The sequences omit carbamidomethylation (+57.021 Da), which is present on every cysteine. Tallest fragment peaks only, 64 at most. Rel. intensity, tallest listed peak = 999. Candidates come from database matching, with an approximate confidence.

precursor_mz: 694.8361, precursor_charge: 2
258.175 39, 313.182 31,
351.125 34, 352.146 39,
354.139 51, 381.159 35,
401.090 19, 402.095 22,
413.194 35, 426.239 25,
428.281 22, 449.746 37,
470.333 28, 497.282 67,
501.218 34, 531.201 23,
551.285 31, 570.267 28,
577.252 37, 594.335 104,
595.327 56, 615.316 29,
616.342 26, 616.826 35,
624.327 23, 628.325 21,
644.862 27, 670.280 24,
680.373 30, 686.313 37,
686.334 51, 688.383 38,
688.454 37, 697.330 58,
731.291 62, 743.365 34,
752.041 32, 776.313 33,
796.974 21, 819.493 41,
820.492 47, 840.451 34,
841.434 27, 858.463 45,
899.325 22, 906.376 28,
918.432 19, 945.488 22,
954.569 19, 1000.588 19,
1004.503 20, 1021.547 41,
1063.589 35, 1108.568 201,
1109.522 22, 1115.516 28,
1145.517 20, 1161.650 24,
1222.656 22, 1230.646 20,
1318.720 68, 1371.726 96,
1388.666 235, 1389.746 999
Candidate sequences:
1) CPCLAQSPTLNK (weak, 60%)
Peak labels: 531.201 = b4, 686.334 = parent-17(2+), 840.451 = y8-18, 841.434 = y8-17, 858.463 = y8, 1388.666 = parent

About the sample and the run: Sample: Mus musculus. The digestion used trypsin. MS/MS acquired on timsTOF Pro. Note that fragments of known charge are reported as if singly charged.